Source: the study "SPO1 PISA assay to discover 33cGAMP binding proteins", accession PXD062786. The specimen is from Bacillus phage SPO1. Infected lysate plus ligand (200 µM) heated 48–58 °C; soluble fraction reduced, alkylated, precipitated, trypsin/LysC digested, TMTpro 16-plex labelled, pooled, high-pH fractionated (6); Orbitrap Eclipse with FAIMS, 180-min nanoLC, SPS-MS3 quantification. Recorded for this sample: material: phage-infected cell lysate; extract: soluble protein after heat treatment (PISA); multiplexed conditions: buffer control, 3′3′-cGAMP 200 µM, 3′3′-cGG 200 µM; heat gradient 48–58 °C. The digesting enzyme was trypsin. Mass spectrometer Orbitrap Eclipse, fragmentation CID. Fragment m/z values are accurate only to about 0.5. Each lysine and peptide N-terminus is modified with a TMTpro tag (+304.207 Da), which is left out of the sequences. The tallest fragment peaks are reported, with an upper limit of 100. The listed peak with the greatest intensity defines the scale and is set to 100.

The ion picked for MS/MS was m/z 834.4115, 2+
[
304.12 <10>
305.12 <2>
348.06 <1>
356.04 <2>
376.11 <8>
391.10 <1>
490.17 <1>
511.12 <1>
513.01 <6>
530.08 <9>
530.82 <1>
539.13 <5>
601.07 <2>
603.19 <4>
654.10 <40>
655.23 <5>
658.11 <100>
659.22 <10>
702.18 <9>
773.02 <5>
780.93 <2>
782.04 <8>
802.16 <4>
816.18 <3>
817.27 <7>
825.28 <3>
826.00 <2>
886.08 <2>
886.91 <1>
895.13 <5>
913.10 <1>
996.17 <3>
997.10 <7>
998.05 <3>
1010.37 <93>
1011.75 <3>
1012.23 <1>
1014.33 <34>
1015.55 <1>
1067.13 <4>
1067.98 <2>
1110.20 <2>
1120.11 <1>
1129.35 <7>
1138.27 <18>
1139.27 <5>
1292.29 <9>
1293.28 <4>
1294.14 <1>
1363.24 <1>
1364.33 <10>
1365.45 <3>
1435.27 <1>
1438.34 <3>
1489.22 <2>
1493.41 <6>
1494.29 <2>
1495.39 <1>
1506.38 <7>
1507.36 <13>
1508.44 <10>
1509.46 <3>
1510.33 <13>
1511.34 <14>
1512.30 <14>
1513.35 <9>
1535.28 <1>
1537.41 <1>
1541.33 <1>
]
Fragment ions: y2 304.12 | y4 530.08 | y5 601.07 | y6 658.11 | y7 773.02 | y9 1014.33 | y10 1129.35 | y11 1292.29 | b1 376.11 | b2 539.13 | b3 654.10 | b4 782.04 | b5 895.13 | b6 1010.37 | b8 1138.27 | b10 1364.33 | b11 1493.41 | y4-NH3 513.01 | y9-H2O 996.17 | precursor-H2O(2+) 825.28 | b3 iso1 655.23 | y6 iso1 659.22 | b8 iso1 1139.27 | y11 iso1 1293.28 | b10 iso1 1365.45 | b11 iso1 1494.29
Candidate: AYDQIDGAPEER 99%
PTMs: only the fixed ones; Theoretical neutral mass: 1666.8123 Da; Error: -2.3 ppm; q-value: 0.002; Measured neutral mass: 1666.808 Da; Order not shown by the fragments: P9-E10